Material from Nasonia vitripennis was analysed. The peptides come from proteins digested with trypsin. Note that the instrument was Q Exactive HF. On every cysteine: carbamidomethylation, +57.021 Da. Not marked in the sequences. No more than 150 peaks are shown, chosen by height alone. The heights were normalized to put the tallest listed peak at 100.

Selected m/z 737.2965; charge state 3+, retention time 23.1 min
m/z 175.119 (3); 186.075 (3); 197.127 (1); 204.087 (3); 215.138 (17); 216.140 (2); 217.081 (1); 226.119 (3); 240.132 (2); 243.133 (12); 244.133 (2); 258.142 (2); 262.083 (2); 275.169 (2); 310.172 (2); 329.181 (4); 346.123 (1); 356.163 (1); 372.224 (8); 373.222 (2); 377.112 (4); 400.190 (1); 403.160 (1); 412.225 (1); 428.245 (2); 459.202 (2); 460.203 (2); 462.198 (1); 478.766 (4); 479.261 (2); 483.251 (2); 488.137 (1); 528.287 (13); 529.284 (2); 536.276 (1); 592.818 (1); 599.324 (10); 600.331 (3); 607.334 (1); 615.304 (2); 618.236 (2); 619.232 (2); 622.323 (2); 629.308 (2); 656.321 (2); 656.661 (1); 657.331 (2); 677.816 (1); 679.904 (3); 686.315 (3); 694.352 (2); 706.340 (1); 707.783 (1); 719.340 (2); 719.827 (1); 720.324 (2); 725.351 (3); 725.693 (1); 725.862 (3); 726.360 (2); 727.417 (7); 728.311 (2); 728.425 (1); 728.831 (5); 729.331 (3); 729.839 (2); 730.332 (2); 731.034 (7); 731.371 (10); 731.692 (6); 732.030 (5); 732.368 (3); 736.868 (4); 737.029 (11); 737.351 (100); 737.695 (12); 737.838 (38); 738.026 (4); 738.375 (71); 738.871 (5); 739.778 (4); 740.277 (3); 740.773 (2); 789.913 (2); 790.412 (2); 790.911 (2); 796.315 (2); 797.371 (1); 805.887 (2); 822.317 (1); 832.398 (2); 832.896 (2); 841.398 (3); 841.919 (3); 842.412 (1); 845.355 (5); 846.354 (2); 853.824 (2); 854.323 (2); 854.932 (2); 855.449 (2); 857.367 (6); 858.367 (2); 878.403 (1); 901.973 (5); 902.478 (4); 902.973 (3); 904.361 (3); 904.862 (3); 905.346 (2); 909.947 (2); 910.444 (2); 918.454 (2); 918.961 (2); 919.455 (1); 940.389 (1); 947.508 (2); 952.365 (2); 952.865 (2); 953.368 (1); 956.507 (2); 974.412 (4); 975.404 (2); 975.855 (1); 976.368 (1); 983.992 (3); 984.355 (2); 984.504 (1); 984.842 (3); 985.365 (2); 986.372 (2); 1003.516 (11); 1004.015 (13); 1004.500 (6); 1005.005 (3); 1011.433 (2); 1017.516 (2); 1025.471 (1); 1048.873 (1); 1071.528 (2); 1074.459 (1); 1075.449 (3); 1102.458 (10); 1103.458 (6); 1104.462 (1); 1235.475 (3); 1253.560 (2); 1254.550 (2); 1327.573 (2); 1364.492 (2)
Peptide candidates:
- LECTDINECAM[Oxidation]GNGGCHQK | 99%
Matched intensity: 14%; Cleavages seen: 13 of 18; Neutral mass: 2208.868 Da
Peak identities: 275.169 y2+, 412.225 y3+, 686.315 y6+, 857.367 y8+, 1075.449 y10+, 1235.475 y11+, 618.236 y11++, 1364.492 y12+, 739.778 y13++, 796.315 y14++, 853.824 y15++, 904.361 y16++, 984.355 y17++, 1048.873 y18++, 243.133 b2+, 403.160 b3+, 619.232 b5+, 258.142 y2-NH3+, 1011.433 y10-CH4SO+, 707.783 y13-CH4SO++, 975.855 y17-NH3++, 215.138 a2+, 377.112 internal CTD, 216.140 a2+ iso1, 740.277 y13++ iso1, 740.773 y13++ iso2, 854.323 y15++ iso1, 858.367 y8+ iso1, 904.862 y16++ iso1
Probable co-eluting peptide: ELMQEKHELDTQKAPNAAR, charge 3, m/z 737.04; its peaks: 175.119 y1+, 528.287 y5+, 599.324 y6+, 727.417 y7+, 1025.471 b8+